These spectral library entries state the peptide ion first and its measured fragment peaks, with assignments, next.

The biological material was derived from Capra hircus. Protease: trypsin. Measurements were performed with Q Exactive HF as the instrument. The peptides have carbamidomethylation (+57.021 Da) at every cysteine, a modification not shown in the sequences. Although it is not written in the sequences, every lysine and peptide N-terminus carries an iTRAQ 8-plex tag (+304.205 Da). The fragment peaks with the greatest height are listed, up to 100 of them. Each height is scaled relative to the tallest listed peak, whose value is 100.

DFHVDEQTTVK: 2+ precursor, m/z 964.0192
110.071 15 imm H
112.923 4
139.087 5
141.093 11
141.104 4
143.105 5
145.101 17
147.109 18
149.116 4
159.103 4
163.111 8
165.118 4
171.292 4
171.407 4
201.182 44
203.184 28
205.191 13
209.141 5
219.192 25
221.194 13
223.201 7
224.150 4
227.411 8
251.141 4
285.133 9 int. FH
305.208 7 intact tag
322.235 6
352.686 6
419.237 4
420.235 100 b1
451.314 28 y1
456.173 5
524.263 5 b6++
539.312 15 a2
550.382 9 y2
567.305 37 b2
588.285 4 b7++
588.782 6
630.305 5
651.428 7 y3
658.333 5
660.364 4
671.820 5
676.369 35 a3
704.364 57 b3
775.439 9 a4
803.428 20 b4
820.427 4
821.429 5
918.471 20 b5
919.464 22
1009.569 5 y6
1010.581 8
1048.520 8
1124.607 9 y7
1125.608 11 y7 isotope
1176.578 4
1224.678 6
1623.837 7
Estimated probability: 99%

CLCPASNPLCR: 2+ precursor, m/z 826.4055
101.071 5
110.071 4
112.087 9 imm R-NH3
122.062 5
133.043 25 imm C(cam)
139.086 7
141.092 9
141.104 10 int. PA-CO
145.101 16
147.109 19
155.083 6
159.105 11
163.112 9
165.117 6
169.097 9 int. PA
171.077 10
171.372 9
175.120 41 y1
183.151 6 int. PL-CO
191.107 5
201.181 32
203.184 16
205.191 8
211.145 6 int. PL
219.194 8
221.194 9
227.420 6
238.119 7
239.130 5
241.137 11
242.115 6
274.123 8 int. LC
275.114 6
304.224 7
305.209 8
318.125 19 y2-NH3
329.126 5 int. CPA
352.164 7
370.172 12 int. PASN
374.232 48
404.228 5
434.154 8
434.245 7
437.246 20 a1
438.930 4
441.880 4
465.241 58 b1
485.256 10
487.312 8
511.233 7
528.260 35 y4-NH3
545.286 44 y4
550.328 13 a2
578.326 17 b2
642.302 12 y5-NH3
647.347 9
659.332 13 y5
710.355 16 a3
738.355 28 b3
746.363 16 y6
817.395 13 y7
897.434 10 y8-NH3
906.446 7 b5
914.452 87 y8
1074.488 44 y9
1107.529 9 b7
1187.569 45 y10
1197.539 11
1256.594 8
1329.604 6
1330.578 7
1347.590 100
1348.610 13
1433.601 8
1505.690 8
1509.708 11
1511.711 11
Estimated probability: 99%

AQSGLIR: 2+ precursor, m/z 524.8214
101.071 3 imm Q
110.071 5
112.087 6 imm R-NH3
130.097 2
139.087 2
141.092 5
143.108 2
145.101 5
147.109 7
149.116 2
156.113 6
158.092 10 y1-NH3
159.104 6
163.111 6
165.118 3
173.083 2
175.092 2
175.119 55 y1
199.180 3
200.103 4
201.182 17
203.184 13
205.190 5
216.098 2
219.192 5
221.194 4
252.656 2
258.146 7 int. SGL
271.177 14 y2-NH3
273.119 2 int. QSG
286.121 2
287.167 6
288.203 6 y2
304.225 5
305.208 4
315.677 5
326.146 2
329.182 2
341.181 3
344.156 2
348.251 3 a1
355.695 3
358.206 2
368.193 2
369.179 3
371.230 2 int. SGLI
376.245 22 b1
384.260 2 y3-NH3
386.204 3 int. QSGL
401.287 3 y3
428.167 2
429.246 4
430.175 4
441.282 2 y4-NH3
444.762 2
457.241 4
458.309 8 y4
476.310 3 a2
504.305 10 b2
516.311 2 parent-NH3++
528.315 3 y5-NH3
545.341 14 y5
547.310 3
573.326 2 b3-H2O
591.339 5 b3
615.337 2
619.343 2
620.362 2 a4
630.346 6 b4-H2O
631.332 2 b4-NH3
638.362 2
648.358 31 b4
655.389 3 y6-H2O
656.372 8 y6-NH3
673.400 19 y6
683.385 3
709.400 2
714.422 2
726.425 4
727.411 4
732.427 2
733.447 12 a5
744.436 100
761.442 18 b5
826.442 3
828.450 8
830.455 11
846.520 2
871.497 2
874.522 2 b6
882.517 3
884.524 8
885.509 3
888.529 8
889.516 3
890.537 4
900.527 12
902.533 31
906.540 32
908.546 16
Estimated probability: 99%

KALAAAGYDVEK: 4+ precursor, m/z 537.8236
102.055 13 imm E
110.072 12
111.557 3
112.088 2
129.103 7
130.086 3
136.076 85 imm Y
136.088 5
141.093 9
141.104 5
143.108 4
145.100 7
146.097 4
147.109 15
149.117 6
153.109 11
158.092 3
159.104 6
163.111 5
165.118 4
169.097 3
175.119 8
187.108 18
187.126 3
193.097 14 int. GY-CO
201.124 4
201.183 30
203.184 23
205.191 10
217.134 6
219.193 28
221.093 8 int. GY
221.194 17
223.202 7
227.417 8
258.146 7
270.188 3
279.098 10 int. YD
305.208 14 intact tag
323.220 3
336.120 6 int. GYD
342.160 2
344.165 4
355.259 5
359.204 4
362.228 6
368.758 8
369.256 31 b1++
386.745 3
390.782 6
404.277 14
404.775 56 b2++
407.155 8 int. AGYD
447.321 28
451.316 49 y1
452.725 3
460.821 8
461.318 58 b3++
472.287 3
482.839 8
496.336 11
496.836 100 b4++
516.299 3
518.360 15
531.855 8
532.354 69 b5++
553.877 5
562.344 16 y2-H2O
567.382 4
567.877 29 b6++
580.357 34 y2
590.354 3
595.883 6
596.384 39 b7++
617.417 3
663.919 6
677.914 4 b8++
679.427 6 y3
688.465 5
735.431 28 b9++
737.504 6 b1
759.506 5
796.431 3
808.541 3 b2
814.009 3
922.630 3
992.658 5 b4
1165.645 4
1414.328 3
Estimated probability: 99%